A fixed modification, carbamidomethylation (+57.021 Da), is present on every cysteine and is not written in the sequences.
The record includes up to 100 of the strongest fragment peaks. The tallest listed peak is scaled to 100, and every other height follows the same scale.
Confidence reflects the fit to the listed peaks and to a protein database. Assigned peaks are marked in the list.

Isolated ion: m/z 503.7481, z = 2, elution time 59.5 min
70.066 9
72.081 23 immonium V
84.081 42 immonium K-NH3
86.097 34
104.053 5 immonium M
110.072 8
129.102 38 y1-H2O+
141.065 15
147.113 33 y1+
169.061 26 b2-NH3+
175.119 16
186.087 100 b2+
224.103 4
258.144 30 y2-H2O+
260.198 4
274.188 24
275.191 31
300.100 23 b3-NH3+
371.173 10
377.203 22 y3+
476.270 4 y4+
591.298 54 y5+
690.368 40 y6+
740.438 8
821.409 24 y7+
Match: ANMVDVTEK, 99%
Modified residues: none
Elemental formula: C41H71N11O16S
Precursor error: +1.5 ppm
Intensity explained: 74%
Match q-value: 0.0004
Protein's organism: Pseudomonas putida
Order not fixed by the main ion series: A1-N2, T7-E8

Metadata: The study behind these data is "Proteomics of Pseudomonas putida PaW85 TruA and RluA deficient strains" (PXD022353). The biological material was derived from Pseudomonas putida KT2440. Recorded for this sample: strain: PaW85 (KT2440 isogenic); material: whole cells; genotype: wild type; medium: M9 glucose + casamino acids; time: mid-log phase. Digestion of the proteins employed trypsin. Tandem mass spectra were obtained on LTQ Orbitrap XL.